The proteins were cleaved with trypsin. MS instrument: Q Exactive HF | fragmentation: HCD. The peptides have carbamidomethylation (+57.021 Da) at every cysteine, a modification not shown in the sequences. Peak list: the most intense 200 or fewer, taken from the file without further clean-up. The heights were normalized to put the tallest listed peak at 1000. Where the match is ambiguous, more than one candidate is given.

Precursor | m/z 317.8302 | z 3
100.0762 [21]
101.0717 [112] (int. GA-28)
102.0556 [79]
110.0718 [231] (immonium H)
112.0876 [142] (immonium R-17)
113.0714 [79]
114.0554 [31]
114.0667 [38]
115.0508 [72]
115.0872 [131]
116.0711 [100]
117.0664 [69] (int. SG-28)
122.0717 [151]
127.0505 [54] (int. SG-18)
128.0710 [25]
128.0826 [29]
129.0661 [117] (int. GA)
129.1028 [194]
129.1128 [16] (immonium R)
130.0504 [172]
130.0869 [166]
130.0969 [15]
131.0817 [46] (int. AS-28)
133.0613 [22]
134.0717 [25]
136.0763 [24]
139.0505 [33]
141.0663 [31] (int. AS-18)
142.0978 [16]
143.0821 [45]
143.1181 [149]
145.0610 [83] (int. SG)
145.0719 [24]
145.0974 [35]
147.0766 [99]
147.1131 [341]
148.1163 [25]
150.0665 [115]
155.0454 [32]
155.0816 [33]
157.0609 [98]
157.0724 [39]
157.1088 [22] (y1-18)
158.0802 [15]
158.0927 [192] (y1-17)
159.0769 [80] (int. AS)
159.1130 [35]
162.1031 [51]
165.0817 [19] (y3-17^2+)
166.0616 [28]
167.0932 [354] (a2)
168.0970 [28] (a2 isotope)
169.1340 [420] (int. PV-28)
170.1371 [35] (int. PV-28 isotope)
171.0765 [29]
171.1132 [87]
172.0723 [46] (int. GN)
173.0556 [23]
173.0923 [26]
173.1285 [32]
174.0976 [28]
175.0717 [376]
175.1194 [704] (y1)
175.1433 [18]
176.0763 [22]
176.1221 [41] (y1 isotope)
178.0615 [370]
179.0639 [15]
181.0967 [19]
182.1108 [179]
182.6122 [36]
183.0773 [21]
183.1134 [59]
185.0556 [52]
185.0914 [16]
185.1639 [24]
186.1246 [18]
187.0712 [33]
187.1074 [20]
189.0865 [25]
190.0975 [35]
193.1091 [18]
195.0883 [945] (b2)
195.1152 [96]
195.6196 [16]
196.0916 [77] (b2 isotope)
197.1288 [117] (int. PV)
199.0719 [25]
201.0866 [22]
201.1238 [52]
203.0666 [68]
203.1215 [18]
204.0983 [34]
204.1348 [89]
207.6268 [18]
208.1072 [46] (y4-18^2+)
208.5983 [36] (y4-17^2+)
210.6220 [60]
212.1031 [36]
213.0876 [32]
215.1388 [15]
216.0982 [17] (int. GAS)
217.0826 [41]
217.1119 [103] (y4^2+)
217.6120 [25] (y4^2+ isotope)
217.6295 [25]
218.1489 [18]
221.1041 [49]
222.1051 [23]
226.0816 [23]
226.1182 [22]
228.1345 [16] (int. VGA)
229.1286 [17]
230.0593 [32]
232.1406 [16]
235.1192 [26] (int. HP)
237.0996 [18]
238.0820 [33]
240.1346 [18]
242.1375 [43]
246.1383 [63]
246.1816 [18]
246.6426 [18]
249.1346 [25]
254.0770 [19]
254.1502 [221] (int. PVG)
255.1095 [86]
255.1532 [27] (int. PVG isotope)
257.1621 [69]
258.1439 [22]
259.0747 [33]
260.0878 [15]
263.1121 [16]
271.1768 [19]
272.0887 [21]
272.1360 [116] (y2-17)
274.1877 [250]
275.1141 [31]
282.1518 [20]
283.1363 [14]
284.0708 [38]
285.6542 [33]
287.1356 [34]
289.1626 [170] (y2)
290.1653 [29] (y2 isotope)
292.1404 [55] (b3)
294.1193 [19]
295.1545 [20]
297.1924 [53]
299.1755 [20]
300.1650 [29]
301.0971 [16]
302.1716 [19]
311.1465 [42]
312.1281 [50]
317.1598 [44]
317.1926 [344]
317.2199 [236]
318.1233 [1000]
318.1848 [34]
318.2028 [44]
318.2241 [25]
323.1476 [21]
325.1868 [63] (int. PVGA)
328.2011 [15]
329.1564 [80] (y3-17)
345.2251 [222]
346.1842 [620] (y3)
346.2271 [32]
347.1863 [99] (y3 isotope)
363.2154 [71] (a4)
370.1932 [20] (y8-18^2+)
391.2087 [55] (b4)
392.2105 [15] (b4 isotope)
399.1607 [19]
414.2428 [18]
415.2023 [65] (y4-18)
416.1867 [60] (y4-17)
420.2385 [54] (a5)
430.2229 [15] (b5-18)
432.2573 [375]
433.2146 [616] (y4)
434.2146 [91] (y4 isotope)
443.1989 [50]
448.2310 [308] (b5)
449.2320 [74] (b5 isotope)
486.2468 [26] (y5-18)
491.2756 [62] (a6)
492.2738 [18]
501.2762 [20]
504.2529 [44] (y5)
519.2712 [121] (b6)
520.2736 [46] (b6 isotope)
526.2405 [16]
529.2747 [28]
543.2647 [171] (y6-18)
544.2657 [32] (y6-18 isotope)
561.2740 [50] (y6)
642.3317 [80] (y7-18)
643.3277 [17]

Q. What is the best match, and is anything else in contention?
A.
1) GHPVGASGNR, 99%

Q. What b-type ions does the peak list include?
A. b2, b3, b4, b5 and b6.

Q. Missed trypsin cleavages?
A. None present.

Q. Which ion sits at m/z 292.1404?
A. The peak at m/z 292.1404 is assigned to b3, which represents the first 3 residues (GHP), charge 1+.

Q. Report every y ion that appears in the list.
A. y1, y2, y3, y4, y5 and y6.